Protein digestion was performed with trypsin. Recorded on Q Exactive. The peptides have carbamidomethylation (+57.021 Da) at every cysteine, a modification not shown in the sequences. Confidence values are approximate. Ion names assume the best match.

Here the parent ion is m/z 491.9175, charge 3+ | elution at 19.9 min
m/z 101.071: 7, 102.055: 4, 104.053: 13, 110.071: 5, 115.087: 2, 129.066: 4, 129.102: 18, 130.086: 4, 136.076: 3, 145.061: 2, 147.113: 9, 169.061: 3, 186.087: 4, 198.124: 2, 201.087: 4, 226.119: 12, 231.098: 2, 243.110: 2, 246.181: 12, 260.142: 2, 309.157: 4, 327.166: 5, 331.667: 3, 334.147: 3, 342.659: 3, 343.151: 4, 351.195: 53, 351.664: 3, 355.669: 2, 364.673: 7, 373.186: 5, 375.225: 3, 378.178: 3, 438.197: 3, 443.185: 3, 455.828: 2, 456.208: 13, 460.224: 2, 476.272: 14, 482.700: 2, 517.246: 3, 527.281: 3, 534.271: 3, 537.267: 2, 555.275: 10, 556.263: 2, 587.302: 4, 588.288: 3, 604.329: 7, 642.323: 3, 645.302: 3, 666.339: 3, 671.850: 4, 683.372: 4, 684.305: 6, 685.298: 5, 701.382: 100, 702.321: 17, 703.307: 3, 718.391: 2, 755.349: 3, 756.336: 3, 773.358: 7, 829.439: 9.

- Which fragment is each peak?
  147.113 y1 +K; 246.181 y2 +V; 375.225 y3 +E; 476.272 y4 +T; 604.329 y5 +Q; 701.382 y6 +P; 351.195 y6++; 829.439 y8 +GA; 671.850 y13++; 260.142 b2 +MK; 460.224 b4 +AE; 517.246 b5 +G; 645.302 b6 +Q; 702.321 b7 +G; 351.664 b7++; 773.358 b8 +A; 129.102 y1-H2O; 130.086 y1-NH3; 587.302 y5-NH3; 683.372 y6-H2O; 684.305 b7-H2O; 685.298 b7-NH3; 342.659 b7-H2O++; 343.151 b7-NH3++; 755.349 b8-H2O; 756.336 b8-NH3; 378.178 b8-H2O++; 129.066 int GA; 186.087 int GQ; 198.124 int PQ-CO; 201.087 int AE; 226.119 int PQ; 231.098 int TE; 243.110 int GQG; 309.157 int PQT-H2O; 327.166 int PQT; 456.208 int PQTE; 555.275 int PQTEV; 101.071 imm Q; 102.055 imm E; 104.053 imm M

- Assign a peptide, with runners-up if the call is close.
  1. MKAEGQGAPQTEVK - 99%

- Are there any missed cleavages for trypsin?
  The count is 1, after K2.

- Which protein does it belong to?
  NLI interacting factor family phosphatase (TGVEG_202550, V4YXZ7), residues 1404 to 1417 (shared; other genes: 1).

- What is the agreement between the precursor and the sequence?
  Referenced to the computed m/z of 491.9171, the error is +0.9 ppm.

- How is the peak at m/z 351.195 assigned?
  The peak at m/z 351.195 belongs to y6++, i.e. the last 6 residues (PQTEVK), charge 2+.